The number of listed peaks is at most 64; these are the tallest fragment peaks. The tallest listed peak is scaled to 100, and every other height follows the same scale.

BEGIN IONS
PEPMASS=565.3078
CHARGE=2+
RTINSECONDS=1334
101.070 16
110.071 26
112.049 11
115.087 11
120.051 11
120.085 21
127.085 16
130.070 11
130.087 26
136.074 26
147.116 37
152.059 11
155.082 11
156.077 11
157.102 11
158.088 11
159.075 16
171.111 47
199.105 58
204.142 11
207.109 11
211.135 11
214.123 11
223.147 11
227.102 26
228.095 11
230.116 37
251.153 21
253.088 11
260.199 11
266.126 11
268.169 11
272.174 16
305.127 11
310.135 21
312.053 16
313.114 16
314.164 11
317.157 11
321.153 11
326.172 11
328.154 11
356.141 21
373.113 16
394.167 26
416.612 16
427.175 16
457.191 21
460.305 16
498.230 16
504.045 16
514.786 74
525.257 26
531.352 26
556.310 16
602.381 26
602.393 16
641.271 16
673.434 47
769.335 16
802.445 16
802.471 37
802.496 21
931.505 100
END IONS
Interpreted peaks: [(931.505, "y9"), (514.786, "y10^2"), (199.105, "b2"), (171.111, "a2"), (673.434, "y7"), (147.116, "y1"), (802.471, "y8"), (130.087, "y1-NH3"), (227.102, "int. PE"), (531.352, "y5"), (310.135, "b3-H2O"), (457.191, "b4"), (460.305, "y4"), (556.310, "precursor-H2O^2"), (602.393, "y6"), (260.199, "y2"), (328.154, "b3")]
ID: TPEEAAAVTIK
Probability: 99%
Not ruled out: n/a
Modified residues: none; Elemental formula: C49H84N12O18; Bond coverage: 9 of 10; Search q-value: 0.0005; Measured neutral mass: 1128.601 Da

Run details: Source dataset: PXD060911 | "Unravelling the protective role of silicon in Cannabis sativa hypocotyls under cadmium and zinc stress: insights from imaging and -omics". This sample is of Cannabis sativa origin. Sample conditions: material: hypocotyl; treatment: cadmium + silicon. Protease: trypsin. The spectra come from TripleTOF 6600, and fragmentation was by CID.